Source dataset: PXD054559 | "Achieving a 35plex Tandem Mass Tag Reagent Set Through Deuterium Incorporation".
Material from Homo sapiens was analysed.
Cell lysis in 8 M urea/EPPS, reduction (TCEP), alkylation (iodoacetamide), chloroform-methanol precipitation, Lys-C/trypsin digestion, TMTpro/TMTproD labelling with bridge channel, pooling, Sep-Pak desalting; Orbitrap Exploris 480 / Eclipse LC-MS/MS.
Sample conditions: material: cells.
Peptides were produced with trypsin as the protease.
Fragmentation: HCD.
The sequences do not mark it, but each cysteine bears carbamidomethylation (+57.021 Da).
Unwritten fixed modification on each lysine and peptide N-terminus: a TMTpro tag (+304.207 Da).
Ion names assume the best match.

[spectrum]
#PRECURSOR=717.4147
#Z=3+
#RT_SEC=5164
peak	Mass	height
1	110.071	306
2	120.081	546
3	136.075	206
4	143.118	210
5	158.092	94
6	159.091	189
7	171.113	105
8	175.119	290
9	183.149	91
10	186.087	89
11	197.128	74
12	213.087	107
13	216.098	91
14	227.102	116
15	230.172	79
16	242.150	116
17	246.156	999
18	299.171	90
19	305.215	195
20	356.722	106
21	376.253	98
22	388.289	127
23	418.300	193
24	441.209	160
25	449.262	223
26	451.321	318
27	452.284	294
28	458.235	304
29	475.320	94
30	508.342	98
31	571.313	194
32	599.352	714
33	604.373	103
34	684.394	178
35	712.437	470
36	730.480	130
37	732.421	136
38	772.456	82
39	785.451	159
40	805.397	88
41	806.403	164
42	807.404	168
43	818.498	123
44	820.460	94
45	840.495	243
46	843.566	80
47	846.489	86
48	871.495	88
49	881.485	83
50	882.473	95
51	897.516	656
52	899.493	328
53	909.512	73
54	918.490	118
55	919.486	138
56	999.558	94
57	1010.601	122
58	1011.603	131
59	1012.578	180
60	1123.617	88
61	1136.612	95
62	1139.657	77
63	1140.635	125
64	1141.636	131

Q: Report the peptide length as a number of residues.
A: The peptide has 16 residues.

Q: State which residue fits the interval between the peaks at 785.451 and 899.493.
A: The peaks are 114.042 apart, matching asparagine (N) with residue mass 114.043.

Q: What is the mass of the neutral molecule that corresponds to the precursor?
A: 2149.222 Da, found by subtracting 1.00728 from the m/z and multiplying the difference by 3.

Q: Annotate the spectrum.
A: 175.119 [y1], 246.156 [y2], 458.235 [y4], 571.313 [y5], 684.394 [y6], 785.451 [y7], 899.493 [y8], 1012.578 [y9], 1140.635 [y10], 452.284 [b1], 599.352 [b2], 712.437 [b3], 840.495 [b4], 897.516 [b5], 1010.601 [b6], 158.092 [y1-17], 441.209 [y4-17], 881.485 [y8-18], 882.473 [y8-17], 1123.617 [y10-17], 143.118 [int. GI-28], 171.113 [int. GI], 186.087 [int. QG], 213.087 [int. PD], 216.098 [int. NT], 242.150 [int. LQ], 299.171 [int. LQG], 120.081 [imm. F], 305.215 [tag ion], 1011.603 [b6 iso1], 1141.636 [y10 iso1]

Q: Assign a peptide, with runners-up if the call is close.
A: FFLQGIQLNTILPDAR (almost certain, 99%)